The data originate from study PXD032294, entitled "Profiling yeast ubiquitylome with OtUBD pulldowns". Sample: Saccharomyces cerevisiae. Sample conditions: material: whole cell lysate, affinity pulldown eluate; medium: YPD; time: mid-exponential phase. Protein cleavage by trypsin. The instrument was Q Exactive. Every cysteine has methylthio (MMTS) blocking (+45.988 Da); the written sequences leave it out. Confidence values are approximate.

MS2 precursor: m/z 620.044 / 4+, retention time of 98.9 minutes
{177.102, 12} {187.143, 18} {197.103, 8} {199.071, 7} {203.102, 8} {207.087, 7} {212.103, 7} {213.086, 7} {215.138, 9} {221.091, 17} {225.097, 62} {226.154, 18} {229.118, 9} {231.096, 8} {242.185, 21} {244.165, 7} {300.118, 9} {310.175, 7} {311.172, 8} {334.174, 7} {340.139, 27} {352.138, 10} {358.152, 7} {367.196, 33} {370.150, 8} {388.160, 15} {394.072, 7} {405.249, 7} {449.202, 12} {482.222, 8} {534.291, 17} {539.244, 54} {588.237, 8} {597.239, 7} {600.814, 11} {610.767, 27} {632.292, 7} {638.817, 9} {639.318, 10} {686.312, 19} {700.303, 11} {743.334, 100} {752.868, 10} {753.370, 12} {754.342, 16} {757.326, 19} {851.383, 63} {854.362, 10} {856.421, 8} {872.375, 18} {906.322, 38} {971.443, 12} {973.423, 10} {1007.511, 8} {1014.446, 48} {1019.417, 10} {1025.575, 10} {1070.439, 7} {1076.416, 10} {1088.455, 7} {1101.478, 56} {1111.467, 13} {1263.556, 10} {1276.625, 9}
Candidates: {"LKYEPKPDSSMLDTEGFGDGYK": 0.99}
Modified residues: none
Elemental formula: C110H165N25O38S
Share of listed intensity explained: 35%
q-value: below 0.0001
Source protein: Serine/threonine-protein kinase RIO2 (RIO2, P40160)
Order not fixed by the main ion series: L1-K2, P5-M11, Y21-K22
Peaks accounted for:
743.334,y7+
539.244,y5+
367.196,y3+
242.185,b2+
686.312,y6+
872.375,y8+
534.291,b4+
753.370,b13++ M+1
639.318,b11++ M+1
973.423,y9+
752.868,b13++
854.362,y8-H2O+
638.817,b11++
300.118,internal-PDS
1276.625,b11+
482.222,y4+
1088.455,y10+
310.175,y2+
405.249,b3+
1070.439,y10-H2O+